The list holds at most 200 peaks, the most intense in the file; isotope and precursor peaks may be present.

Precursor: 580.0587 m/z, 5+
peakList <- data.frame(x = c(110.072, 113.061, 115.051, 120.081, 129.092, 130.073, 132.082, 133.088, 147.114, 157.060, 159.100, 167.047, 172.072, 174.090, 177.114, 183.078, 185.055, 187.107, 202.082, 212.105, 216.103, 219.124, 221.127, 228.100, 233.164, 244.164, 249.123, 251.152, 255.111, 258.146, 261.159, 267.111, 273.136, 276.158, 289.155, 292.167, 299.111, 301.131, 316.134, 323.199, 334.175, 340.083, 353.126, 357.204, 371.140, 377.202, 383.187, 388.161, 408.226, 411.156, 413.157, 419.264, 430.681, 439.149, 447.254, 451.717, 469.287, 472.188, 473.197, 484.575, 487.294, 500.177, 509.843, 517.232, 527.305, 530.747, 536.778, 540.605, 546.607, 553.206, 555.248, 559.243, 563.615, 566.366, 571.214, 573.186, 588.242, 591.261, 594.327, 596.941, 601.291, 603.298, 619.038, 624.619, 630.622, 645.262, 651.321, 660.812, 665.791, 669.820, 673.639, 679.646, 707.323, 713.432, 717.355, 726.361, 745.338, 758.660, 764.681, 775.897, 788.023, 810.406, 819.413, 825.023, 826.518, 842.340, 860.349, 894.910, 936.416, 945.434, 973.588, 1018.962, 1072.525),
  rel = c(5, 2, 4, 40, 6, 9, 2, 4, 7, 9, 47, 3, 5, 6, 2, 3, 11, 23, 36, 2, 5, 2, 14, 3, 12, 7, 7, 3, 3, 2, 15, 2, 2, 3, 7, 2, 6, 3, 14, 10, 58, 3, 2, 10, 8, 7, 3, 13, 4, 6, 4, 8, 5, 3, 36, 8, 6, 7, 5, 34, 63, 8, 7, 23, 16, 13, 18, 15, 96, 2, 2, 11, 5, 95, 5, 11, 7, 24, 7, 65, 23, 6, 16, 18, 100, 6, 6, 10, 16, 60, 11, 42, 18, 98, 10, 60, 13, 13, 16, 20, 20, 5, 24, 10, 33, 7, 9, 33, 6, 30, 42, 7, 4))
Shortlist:
1. SNWEAGNTFTC[Trioxidation]SVLHEGLHNHHTEK	0.90
Elemental formula: C122H178N38O43S; Precursor error: -2.1 ppm; Matched intensity: 47%; Backbone bonds with an ion: 19 of 24; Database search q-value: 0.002; Observed mass: 2895.257 Da
Annotated peaks: 147.114 [y1], 276.158 [y2], 377.202 [y3], 651.321 [y5], 383.187 [y6^2], 451.717 [y7^2], 1072.525 [y9], 601.291 [y10^2], 669.820 [y11^2], 726.361 [y12^2], 484.575 [y12^3], 775.897 [y13^2], 819.413 [y14^2], 546.607 [y14^3], 894.910 [y15^2], 596.941 [y15^3], 945.434 [y16^2], 630.622 [y16^3], 1018.962 [y17^2], 679.646 [y17^3], 202.082 [b2], 388.161 [b3], 588.242 [b5], 645.262 [b6], 860.349 [b8], 258.146 [y2-H2O], 249.123 [y4-NH3^2], 660.812 [y11-H2O^2], 717.355 [y12-H2O^2], 810.406 [y14-H2O^2], 936.416 [y16-H2O^2], 185.055 [b2-NH3], 371.140 [b3-NH3], 500.177 [b4-NH3], 571.214 [b5-NH3], 842.340 [b8-H2O], 174.090 [a2], 172.072 [internal-GN], 187.107 [internal-SV], 251.152 [internal-LH], 267.111 [internal-HE], 273.136 [internal-NW-CO], 301.131 [internal-NW], 340.083 [internal-TC[Trioxidation]S], 439.149 [internal-TC[Trioxidation]SV], 110.072 [Imm-H], 120.081 [Imm-F]

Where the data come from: The proteins were cleaved with trypsin. Instrument used: LTQ Orbitrap Elite.